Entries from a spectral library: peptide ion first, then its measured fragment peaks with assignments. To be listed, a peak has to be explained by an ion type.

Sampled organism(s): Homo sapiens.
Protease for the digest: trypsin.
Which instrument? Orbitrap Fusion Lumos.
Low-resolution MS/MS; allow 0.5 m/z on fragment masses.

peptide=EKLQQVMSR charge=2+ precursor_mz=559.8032
862.3; 613 "y7+i"
861.3; 1000 "y7"
749.1; 349 "y6+i"
748.2; 785 "y6"
620.1; 652 "y5"
550.8; 271 "p-H2O^2"
499.3; 268 "b4"
495.1; 357 "y8^2"
492.1; 314 "y4"
371.2; 433 "b3"
354.0; 346 "b3-NH3"
353.1; 315 "b3-H2O"
262.1; 265 "y2"
244.0; 259 "y2-H2O"
240.1; 654 "b2-H2O"
175.0; 610 "y1"
Chance of being right: 99%

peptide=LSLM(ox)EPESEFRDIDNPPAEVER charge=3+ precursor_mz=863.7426
1139.6; 134 "y10"
1056.0; 205 "y18-H2O^2"
1000.7; 1000 "y17^2"
911.2; 326 "y8"
887.6; 224 "y15^2 or b15-H2O^2"
797.2; 313 "y7"
779.3; 156 "y13^2 or y7-H2O"
700.2; 176 "y6"
532.0; 119 "y4"
399.1; 157 "y7^2"
314.1; 120 "b3"
201.1; 309 "b2"
183.0; 135 "b2-H2O"
175.1; 272 "y1"
173.0; 211 "a2"
Chance of being right: 99%